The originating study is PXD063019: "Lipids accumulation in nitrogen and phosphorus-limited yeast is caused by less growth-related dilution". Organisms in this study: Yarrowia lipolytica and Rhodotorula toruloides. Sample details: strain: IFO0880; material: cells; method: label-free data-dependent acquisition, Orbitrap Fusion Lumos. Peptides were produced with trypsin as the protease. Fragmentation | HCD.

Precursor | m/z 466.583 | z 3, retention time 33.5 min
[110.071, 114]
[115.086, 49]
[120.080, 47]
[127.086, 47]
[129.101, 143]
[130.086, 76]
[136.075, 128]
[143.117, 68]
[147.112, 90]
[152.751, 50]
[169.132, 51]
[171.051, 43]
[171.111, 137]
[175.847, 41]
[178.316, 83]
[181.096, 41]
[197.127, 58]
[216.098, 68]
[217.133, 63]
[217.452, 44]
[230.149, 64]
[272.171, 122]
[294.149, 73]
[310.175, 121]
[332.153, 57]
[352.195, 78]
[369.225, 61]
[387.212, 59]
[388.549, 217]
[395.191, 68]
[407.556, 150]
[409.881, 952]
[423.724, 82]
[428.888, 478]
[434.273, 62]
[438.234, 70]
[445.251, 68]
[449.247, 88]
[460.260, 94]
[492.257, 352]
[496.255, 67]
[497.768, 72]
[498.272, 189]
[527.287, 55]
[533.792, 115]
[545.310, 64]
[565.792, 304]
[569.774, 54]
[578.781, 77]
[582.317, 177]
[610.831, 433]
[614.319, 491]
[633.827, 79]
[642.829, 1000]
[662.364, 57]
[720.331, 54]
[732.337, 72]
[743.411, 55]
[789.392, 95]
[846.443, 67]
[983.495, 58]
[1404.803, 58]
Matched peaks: 147.112 -> y1 +K | 294.149 -> y2 +M(+15.99) | 846.443 -> y7 | 423.724 -> y7^2+ | 983.495 -> y8 +H | 492.257 -> y8^2+ | 565.792 -> y9^2+ +F | 614.319 -> y10^2+ +P | 409.881 -> y10^3+ | 642.829 -> y11^2+ +G | 428.888 -> y11^3+ | 171.111 -> b2 +LG | 129.101 -> y1-H2O | 130.086 -> y1-NH3 | 230.149 -> y2-CH4SO | 460.260 -> y8-CH4SO^2+ | 533.792 -> y9-CH4SO^2+ | 582.317 -> y10-CH4SO^2+ | 610.831 -> y11-CH4SO^2+ | 633.827 -> y11-H2O^2+ | 143.117 -> a2 | 445.251 -> parent-CH4SO^3+ | 110.071 -> imm. H | 120.080 -> imm. F
Top hit: LGPFHVRPAEM(+15.99)K (confidence 0.99)
PTMs: oxidation on M11; Monoisotopic mass: 1396.7285 Da; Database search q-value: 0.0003; Measured neutral mass: 1396.727 Da; Stretches of unproven order: V6-E10